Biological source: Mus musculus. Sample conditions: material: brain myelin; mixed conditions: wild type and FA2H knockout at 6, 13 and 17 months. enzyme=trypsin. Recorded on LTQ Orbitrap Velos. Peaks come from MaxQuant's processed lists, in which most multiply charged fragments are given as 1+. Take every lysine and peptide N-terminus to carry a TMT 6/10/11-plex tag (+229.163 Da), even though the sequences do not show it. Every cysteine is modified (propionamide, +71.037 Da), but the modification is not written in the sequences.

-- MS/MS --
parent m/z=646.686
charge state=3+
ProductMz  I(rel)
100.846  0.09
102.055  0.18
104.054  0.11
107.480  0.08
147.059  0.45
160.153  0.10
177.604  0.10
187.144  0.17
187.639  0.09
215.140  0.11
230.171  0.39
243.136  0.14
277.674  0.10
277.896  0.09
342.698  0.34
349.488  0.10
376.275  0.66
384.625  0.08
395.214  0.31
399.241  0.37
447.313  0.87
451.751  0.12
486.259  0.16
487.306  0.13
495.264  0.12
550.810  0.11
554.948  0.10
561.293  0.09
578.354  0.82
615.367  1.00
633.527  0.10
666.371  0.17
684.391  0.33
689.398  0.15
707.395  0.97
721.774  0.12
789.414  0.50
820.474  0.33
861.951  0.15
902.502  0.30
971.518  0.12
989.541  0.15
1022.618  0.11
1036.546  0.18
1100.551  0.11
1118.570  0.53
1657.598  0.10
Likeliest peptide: VSAQCLSEIEMAK, probability 0.99
Chemical formula: C77[13C]8H146N18[15N]2O26S2
Monoisotopic mass: 1937.0368 Da
Share of listed intensity explained: 62%
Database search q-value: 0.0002
Residues the ladder does not order: V1-A3, S7-E8
Peak identities:
102.055 immonium E
104.054 immonium M
215.140 internal EI-CO
230.171 cleaved tag
243.136 internal EI
376.275 y1
447.313 y2
487.306 b3
578.354 y3
615.367 b4
707.395 y4
789.414 b5
820.474 y5
902.502 b6
971.518 b7-H2O
1036.546 y7
1100.551 b8-H2O
1118.570 b8